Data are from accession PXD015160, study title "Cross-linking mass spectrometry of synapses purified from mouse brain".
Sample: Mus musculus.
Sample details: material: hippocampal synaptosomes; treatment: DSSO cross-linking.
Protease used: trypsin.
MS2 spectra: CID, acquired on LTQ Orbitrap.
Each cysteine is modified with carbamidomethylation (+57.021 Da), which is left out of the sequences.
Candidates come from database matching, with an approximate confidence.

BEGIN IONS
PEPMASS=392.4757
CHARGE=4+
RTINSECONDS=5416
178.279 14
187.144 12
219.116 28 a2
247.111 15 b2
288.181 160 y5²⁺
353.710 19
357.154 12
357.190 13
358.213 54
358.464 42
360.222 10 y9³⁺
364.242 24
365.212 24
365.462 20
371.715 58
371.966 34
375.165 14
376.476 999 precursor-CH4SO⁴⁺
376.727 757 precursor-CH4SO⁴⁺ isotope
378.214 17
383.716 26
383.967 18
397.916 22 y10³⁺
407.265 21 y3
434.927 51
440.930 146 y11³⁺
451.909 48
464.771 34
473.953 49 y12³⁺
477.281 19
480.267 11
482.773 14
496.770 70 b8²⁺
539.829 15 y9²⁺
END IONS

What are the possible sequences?
1) M(+15.99)VELPLRHPALFK (prob. 0.98)

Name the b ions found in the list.
b2 and b8.